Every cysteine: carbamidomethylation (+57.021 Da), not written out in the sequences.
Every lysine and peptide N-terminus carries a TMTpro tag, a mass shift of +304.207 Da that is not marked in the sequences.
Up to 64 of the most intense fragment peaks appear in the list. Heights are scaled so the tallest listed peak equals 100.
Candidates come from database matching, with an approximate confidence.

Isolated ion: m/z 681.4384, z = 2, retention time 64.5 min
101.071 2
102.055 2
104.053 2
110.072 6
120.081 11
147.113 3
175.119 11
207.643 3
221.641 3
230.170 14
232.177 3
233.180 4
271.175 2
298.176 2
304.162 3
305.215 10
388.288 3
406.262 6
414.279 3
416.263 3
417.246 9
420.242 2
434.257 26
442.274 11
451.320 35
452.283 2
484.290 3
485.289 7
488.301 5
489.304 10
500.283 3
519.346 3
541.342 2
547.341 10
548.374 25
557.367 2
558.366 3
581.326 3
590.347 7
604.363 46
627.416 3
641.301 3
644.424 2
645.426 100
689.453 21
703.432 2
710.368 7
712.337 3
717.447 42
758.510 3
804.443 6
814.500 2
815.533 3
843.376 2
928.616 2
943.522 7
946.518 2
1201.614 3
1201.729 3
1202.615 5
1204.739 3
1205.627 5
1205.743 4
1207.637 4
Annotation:
mz,ion
451.32,y_1
548.37,y_2
645.43,y_3
758.51,y_4
815.53,y_5
928.62,y_6
434.26,b_1
547.34,b_2
604.36,b_3
717.45,b_4
814.50,b_5
627.42,y_3-18
406.26,a_1
519.35,a_2
689.45,a_4
102.06,imm. E
305.22,whole tag
Peptide call: ELGLPPK
Match confidence: 99%
Competing matches: none in contention
PTMs: only the fixed ones
Elemental formula: C51[13C]14H110N10[15N]4O16
Precursor error: +3.5 ppm
Intensity explained: 62%
Bond coverage: 6 of 6
Protein: Large ribosomal subunit protein uL3m (MRPL3, P09001)
Species: Homo sapiens
Probably mixed in: DAVIQDLER, charge 2, m/z 681.88; its peaks: y_1 175.12, y_2 304.16, y_3 417.25, b_3 590.35, b_4 703.43, y_8 943.52, b_6 946.52

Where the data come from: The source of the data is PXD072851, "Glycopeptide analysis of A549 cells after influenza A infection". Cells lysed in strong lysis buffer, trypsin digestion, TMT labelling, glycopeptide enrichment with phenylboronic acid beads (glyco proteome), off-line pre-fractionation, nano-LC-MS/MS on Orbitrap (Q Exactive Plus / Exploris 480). The sample: organism: Homo sapiens; influenza A virus; strain: A549; material: cells; fraction: F13. Enzyme used for proteolysis: trypsin. Tandem mass spectra were obtained by HCD.